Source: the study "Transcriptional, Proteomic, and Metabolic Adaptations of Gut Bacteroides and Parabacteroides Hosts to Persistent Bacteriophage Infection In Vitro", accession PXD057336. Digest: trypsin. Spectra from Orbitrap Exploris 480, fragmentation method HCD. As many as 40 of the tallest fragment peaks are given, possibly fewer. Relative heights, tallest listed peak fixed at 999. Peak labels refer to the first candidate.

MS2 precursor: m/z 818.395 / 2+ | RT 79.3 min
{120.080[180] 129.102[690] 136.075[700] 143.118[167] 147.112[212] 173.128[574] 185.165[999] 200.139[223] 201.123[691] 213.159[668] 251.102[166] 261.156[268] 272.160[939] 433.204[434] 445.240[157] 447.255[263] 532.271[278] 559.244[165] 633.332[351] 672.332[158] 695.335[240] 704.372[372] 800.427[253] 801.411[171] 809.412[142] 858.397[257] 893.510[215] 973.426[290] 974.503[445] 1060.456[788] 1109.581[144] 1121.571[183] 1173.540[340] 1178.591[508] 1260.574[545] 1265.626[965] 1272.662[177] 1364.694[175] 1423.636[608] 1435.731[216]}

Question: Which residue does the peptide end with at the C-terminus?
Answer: K, that is, lysine.

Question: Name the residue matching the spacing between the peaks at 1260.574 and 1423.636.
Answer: The gap comes to 163.062. The residue that fits is tyrosine (Y), residue mass 163.063.

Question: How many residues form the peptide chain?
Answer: 14 amino acid residues.

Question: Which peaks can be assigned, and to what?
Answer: 185.17: a2, 1060.46: y9, 136.08: Imm-Y, 129.10: y1-H2O, 213.16: b2, 1423.64: y12, 1260.57: y11, 433.20: y4, 1173.54: y10, 973.43: y8, 532.27: y5, 261.16: y2, 858.40: y7, 695.34: y6, 147.11: y1, 251.10: int YS, 445.24: b4-H2O

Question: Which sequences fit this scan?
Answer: {"LVYSLSDYYVGDNK": 0.99}
Likely interfering peptide: TVAVSGFGNVAWGAATK/2 at m/z 818.43, with 201.12: b2, 272.16: b3, 447.26: y5, 633.33: y6, 704.37: y7, 974.50: y10, 1121.57: y11, 1178.59: y12, 1265.63: y13, 1364.69: y14, 1435.73: y15